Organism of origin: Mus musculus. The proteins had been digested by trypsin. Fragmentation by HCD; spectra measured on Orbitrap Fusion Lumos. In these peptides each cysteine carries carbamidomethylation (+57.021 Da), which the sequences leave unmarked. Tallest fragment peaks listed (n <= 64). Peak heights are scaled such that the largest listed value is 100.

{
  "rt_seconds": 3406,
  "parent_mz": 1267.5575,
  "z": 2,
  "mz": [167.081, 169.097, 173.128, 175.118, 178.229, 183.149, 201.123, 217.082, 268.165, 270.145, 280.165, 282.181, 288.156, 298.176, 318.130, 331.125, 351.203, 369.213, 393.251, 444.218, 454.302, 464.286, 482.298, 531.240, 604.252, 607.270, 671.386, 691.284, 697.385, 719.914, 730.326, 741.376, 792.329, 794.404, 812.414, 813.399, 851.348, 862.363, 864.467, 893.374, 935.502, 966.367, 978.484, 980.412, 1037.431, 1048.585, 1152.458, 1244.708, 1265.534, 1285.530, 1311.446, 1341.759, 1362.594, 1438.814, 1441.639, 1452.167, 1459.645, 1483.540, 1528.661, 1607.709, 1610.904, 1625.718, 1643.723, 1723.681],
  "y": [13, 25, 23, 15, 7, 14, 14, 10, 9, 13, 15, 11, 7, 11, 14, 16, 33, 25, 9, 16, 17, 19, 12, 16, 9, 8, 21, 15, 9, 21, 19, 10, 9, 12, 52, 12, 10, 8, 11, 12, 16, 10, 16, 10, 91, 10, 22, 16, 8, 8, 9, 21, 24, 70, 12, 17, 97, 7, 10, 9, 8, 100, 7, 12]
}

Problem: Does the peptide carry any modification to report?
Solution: Yes. The peptide carries the following: phosphorylation on S10.

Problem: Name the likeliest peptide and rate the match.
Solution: {"APISLSQDPS(ph)PPLNGSTTSCGPDR": "90%"}

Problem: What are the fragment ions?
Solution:
ion	m/z
y10	1037.431
b8	812.414
b4-H2O	351.203
b4	369.213
b2	169.097
b5-H2O	464.286
a5	454.302
internal SQD	331.125
y4	444.218
b10-H3PO4	978.484
y6	691.284
y1	175.118
internal PIS-H2O	280.165
internal SLS-H2O	270.145
y8	893.374
b5	482.298
b8-H2O	794.404
y14-NH3	1441.639
b3	282.181
internal PIS	298.176
y9	980.412
y5	604.252
b7	697.385
y7	792.329
internal SLS	288.156

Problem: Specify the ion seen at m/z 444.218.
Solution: Peak at m/z 444.218, assigned y4: the last 4 residues (GPDR), charge 1+.

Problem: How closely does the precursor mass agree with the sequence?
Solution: Calc. m/z 1267.5651, error -6.0 ppm.

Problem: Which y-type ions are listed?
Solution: y1, y4, y5, y6, y7, y8, y9 and y10.